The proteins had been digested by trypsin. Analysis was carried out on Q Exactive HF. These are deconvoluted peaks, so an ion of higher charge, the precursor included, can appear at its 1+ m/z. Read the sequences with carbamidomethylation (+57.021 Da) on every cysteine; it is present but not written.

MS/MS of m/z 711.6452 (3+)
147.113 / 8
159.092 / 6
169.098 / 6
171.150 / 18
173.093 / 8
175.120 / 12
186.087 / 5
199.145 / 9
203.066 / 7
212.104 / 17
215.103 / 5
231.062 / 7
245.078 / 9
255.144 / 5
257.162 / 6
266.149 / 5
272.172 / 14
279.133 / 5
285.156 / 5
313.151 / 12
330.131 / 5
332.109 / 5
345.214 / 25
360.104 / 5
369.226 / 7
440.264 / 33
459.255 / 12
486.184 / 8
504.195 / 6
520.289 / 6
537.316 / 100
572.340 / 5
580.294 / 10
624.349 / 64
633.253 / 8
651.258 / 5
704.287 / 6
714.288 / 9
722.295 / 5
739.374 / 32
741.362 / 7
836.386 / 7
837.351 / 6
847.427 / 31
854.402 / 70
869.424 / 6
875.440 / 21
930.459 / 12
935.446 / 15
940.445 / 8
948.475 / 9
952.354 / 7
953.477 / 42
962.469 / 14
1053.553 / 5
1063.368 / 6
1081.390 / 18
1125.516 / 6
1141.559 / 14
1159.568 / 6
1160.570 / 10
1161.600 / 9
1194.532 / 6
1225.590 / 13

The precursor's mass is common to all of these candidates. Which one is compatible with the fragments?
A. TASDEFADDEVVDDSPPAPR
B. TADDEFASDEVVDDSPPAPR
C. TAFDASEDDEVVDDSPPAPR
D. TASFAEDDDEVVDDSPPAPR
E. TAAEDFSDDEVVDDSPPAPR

Answer: A

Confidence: very high, 99%
Interpreted peaks:
169.098: int(PA)
171.150: int(VV-CO)
173.093: b2
175.120: y1
199.145: int(VV)
203.066: int(SD)
215.103: int(VD)
231.062: int(DD)
245.078: int(DE)
255.144: y2-NH3
266.149: int(PPA)
272.172: y2
330.131: int(VDD)
332.109: int(SDE)
360.104: int(DDE)
440.264: y4
486.184: b5-H2O
504.195: b5
520.289: y5-NH3
537.316: y5
624.349: y6
633.253: b6-H2O
651.258: b6
704.287: b7-H2O
722.295: b7
739.374: y7
836.386: y8-H2O
854.402: y8
952.354: b9
953.477: y9
1081.390: b10